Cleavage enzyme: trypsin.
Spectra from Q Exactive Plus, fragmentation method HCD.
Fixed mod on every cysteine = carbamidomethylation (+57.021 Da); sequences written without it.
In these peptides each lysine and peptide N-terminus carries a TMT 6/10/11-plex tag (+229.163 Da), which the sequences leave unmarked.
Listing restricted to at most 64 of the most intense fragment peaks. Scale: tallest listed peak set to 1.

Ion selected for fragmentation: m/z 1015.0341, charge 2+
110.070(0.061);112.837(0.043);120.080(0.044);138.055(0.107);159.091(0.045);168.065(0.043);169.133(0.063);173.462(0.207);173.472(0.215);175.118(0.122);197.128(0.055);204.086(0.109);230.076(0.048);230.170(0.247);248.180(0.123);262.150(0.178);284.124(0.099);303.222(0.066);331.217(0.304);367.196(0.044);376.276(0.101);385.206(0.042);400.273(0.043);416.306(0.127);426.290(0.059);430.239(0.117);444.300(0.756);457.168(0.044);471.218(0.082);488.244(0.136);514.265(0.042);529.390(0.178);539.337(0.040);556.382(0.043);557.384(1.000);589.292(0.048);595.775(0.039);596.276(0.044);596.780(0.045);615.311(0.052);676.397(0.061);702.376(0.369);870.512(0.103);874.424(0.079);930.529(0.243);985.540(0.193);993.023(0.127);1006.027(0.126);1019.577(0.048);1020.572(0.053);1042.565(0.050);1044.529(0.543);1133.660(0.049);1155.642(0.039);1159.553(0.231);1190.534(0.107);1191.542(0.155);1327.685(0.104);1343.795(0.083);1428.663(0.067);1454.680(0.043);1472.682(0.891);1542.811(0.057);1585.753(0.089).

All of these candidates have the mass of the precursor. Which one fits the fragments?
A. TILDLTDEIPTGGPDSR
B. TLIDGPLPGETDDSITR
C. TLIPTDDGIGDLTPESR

C, namely TLIPTDDGIGDLTPESR.

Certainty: 99%
Ion assignments:
175.118,y1
262.150,y2
488.244,y4
589.292,y5
702.376,y6
874.424,y8
1044.529,y10
1159.553,y11
1472.682,y14
1585.753,y15
331.217,b1
444.300,b2
557.384,b3
870.512,b6
985.540,b7
1042.565,b8
1155.642,b9
1327.685,b11
471.218,y4-NH3
1454.680,y14-H2O
426.290,b2-H2O
303.222,a1
416.306,a2
529.390,a3
1006.027,precursor-H2O²⁺
230.170,intact tag